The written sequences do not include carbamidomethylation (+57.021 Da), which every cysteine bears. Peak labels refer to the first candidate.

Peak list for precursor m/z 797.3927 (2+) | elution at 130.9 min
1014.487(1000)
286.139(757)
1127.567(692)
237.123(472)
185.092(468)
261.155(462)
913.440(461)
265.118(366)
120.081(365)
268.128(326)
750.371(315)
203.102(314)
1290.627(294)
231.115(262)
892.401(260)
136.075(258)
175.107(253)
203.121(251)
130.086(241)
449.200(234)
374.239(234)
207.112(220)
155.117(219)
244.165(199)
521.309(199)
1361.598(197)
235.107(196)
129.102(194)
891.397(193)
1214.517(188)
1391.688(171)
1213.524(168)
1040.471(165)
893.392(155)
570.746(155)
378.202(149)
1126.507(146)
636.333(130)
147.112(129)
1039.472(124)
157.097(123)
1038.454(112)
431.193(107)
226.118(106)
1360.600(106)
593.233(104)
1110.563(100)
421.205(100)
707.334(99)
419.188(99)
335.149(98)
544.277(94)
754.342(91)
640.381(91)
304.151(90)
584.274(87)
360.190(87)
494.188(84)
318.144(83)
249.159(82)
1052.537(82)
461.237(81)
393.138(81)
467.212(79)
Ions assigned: 147.112 = y1; 261.155 = y2; 374.239 = y3; 521.309 = y4; 636.333 = y5; 750.371 = y6; 913.440 = y7; 1014.487 = y8; 1127.567 = y9; 1290.627 = y10; 1391.688 = y11; 203.102 = b2; 304.151 = b3; 467.212 = b4; 129.102 = y1-H2O; 130.086 = y1-NH3; 185.092 = b2-H2O; 286.139 = b3-H2O; 449.200 = b4-H2O; 175.107 = a2; 237.123 = int. TY-CO; 265.118 = int. TY; 360.190 = int. TYL-H2O; 378.202 = int. TYL; 393.138 = int. YND; 494.188 = int. TYND; 120.081 = F immonium; 136.075 = Y immonium
Peptide call: TTTYLTYNDFINK
Match probability: 0.99
Modified residues: none | Elemental formula: C73H108N16O24 | Monoisotopic mass: 1592.7722 Da | Error: -0.9 ppm | Neutral mass: 1592.771 Da

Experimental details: Taxon: Homo sapiens. Sample details: strain: K562; treatment: none (nuclear proteome); extract: nuclear extract, FASP digest; method: label-free, SAX fractionation; fraction: SAX pH 6. MS/MS fragmentation: HCD.